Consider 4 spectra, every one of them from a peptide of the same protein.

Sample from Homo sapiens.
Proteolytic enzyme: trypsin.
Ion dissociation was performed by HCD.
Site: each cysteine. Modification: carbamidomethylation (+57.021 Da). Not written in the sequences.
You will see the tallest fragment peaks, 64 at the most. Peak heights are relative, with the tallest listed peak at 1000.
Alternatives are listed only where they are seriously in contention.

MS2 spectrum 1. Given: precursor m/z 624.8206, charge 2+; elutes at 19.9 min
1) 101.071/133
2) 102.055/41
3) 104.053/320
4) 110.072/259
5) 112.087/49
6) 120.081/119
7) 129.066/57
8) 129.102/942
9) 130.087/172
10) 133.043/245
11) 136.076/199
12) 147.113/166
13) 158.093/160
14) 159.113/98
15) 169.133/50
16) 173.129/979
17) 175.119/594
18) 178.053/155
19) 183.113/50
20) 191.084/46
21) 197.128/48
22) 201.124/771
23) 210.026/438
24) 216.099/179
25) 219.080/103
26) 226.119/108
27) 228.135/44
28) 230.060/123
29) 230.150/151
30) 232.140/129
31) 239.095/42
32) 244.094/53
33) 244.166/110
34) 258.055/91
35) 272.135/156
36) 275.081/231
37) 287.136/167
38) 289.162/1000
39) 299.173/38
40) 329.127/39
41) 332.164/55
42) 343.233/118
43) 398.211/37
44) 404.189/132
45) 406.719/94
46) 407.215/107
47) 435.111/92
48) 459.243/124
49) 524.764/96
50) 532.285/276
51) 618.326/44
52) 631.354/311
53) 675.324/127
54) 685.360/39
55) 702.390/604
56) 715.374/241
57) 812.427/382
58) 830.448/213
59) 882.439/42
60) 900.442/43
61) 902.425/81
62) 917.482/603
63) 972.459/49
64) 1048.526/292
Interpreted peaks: y1+ +R at 175.119; y2+ +N at 289.162; y3+ +D at 404.189; y4+ +K at 532.285; y5+ +V at 631.354; y6+ +A at 702.390; y7+ +Q at 830.448; y8+ +S at 917.482; y8++ at 459.243; y9+ +M at 1048.526; y9++ at 524.764; b2+ +SL at 201.124; b3+ +M at 332.164; y1-NH3+ at 158.093; y2-NH3+ at 272.135; y6-NH3+ at 685.360; y7-H2O++ at 406.719; y7-NH3++ at 407.215; b2-H2O+ at 183.113; a2+ at 173.129; int MS-CO at 191.084; int SQ at 216.099; int MS at 219.080; int SQA at 287.136; int QAV at 299.173; imm(Q) at 101.071; imm(M) at 104.053; imm(R-NH3) at 112.087
Peptide: SLMSQAVKDNR
Match confidence: firm
Runners-up: n/a
Another precursor seems to contribute: CNCPPGLSGER [z=2] - b2+ at 275.081; b3+ at 435.111; y6+ at 618.326; y7+ at 715.374; y8+ at 812.427; y9+ at 972.459

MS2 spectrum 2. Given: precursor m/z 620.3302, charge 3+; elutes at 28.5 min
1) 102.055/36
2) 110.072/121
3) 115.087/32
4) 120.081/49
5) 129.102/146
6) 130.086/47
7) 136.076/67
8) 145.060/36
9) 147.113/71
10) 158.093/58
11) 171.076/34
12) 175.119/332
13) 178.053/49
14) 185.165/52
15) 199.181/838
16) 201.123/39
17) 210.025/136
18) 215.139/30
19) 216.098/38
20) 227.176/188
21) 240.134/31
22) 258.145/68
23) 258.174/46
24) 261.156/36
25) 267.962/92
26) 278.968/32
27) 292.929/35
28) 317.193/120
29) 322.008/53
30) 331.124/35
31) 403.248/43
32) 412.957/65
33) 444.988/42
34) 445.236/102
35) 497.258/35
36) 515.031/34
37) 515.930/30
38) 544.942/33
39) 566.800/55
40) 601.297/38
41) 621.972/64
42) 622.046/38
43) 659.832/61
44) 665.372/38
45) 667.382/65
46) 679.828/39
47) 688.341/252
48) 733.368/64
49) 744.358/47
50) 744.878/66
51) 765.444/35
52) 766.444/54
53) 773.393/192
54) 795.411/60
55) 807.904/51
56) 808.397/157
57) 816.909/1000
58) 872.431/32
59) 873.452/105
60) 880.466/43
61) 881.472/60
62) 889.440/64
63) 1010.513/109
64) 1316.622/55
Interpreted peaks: y1+ +R at 175.119; y3+ +AA at 317.193; y6+ +WTE at 733.368; y7++ +R at 445.236; y9++ +KD at 566.800; y11++ +GE at 659.832; y12++ +G at 688.341; y13++ +L at 744.878; y14++ +G at 773.393; y14+++ at 515.930; y15++ +S at 816.909; y15+++ at 544.942; y16++ +I at 873.452; b2+ +LI at 227.176; y1-NH3+ at 158.093; y7-NH3+ at 872.431; y12-NH3++ at 679.828; y15-H2O++ at 807.904; y15-NH3++ at 808.397; a2+ at 199.181; int SG at 145.060; int IS at 201.123; int EK-H2O at 240.134; int EK at 258.145; imm(E) at 102.055
Peptide: LISGLGGEKDRWTEAAR
Match confidence: firm
Runners-up: n/a

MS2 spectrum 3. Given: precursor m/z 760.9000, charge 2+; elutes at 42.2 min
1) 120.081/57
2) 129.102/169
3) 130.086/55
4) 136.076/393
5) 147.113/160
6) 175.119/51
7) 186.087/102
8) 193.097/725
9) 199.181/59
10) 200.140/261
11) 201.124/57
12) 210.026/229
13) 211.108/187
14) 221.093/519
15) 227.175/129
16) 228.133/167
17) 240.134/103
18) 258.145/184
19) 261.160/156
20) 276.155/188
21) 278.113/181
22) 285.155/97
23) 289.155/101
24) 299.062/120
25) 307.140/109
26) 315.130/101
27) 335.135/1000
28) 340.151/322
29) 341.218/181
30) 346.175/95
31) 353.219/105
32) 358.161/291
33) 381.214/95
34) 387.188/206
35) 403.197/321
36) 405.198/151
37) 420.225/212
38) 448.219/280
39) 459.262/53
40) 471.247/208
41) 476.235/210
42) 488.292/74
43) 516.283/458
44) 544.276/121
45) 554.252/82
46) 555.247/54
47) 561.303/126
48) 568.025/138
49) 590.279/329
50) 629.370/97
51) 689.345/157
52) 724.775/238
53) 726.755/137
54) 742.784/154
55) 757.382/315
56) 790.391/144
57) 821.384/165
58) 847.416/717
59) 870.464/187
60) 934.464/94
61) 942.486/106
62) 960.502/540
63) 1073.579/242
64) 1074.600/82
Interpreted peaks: y1+ +K at 147.113; y2+ +E at 276.155; y3+ +E at 405.198; y4+ +A at 476.235; y5+ +N at 590.279; y6+ +V at 689.345; y7+ +T at 790.391; y8+ +G at 847.416; y9+ +L at 960.502; y10+ +L at 1073.579; b2+ +GY at 221.093; b3+ +N at 335.135; b4+ +L at 448.219; b5+ +L at 561.303; y1-H2O+ at 129.102; y1-NH3+ at 130.086; y2-H2O+ at 258.145; y3-H2O+ at 387.188; y9-H2O+ at 942.486; b5-NH3+ at 544.276; a2+ at 193.097; a3+ at 307.140; a4+ at 420.225; int NA at 186.087; int LL-CO at 199.181; int NL-CO at 200.140; int TV at 201.124; int LL at 227.175; int NL at 228.133; int YN at 278.113; int VNA at 285.155; int NAE at 315.130; int NLL at 341.218; imm(Y) at 136.076
Peptide: GYNLLLGTVNAEEK
Match confidence: firm
Runners-up: n/a

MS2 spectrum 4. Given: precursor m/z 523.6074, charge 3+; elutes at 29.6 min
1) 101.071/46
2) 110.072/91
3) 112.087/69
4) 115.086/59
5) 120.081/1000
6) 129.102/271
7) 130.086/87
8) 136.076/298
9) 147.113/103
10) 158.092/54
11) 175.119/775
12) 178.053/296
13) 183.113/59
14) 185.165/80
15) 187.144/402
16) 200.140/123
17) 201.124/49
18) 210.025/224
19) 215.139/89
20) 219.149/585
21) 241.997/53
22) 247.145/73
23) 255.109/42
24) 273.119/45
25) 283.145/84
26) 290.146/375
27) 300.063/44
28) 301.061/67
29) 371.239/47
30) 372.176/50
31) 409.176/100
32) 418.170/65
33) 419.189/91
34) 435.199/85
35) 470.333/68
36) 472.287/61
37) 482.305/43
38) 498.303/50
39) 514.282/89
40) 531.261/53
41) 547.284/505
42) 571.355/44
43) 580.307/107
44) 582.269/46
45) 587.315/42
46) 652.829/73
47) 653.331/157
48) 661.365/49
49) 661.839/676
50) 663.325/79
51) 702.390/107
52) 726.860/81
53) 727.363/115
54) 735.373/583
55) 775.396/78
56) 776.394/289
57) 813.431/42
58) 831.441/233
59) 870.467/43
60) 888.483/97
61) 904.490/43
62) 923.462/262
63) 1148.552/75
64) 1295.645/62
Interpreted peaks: y1+ +R at 175.119; y2+ +D at 290.146; y3+ +E at 419.189; y4+ +K at 547.284; y6+ +ID at 775.396; y7+ +L at 888.483; y9++ +DR at 580.307; y10++ +Y at 661.839; y11++ +F at 735.373; b2+ +VF at 247.145; y1-NH3+ at 158.092; y2-NH3+ at 273.119; y7-H2O+ at 870.467; y8-NH3++ at 514.282; y10-H2O++ at 652.829; y10-NH3++ at 653.331; y11-NH3++ at 726.860; b5-H2O+ at 663.325; a2+ at 219.149; int YDR at 435.199; int DRLI at 498.303; int FYDR at 582.269; imm(R-NH3) at 112.087; imm(F) at 120.081; imm(Y) at 136.076; y11-NH3++ M+1 at 727.363
Peptide: VFYDRLIDKEDR
Match confidence: firm
Runners-up: n/a

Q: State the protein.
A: Dynein axonemal heavy chain 3 (DNAH3, Q8TD57).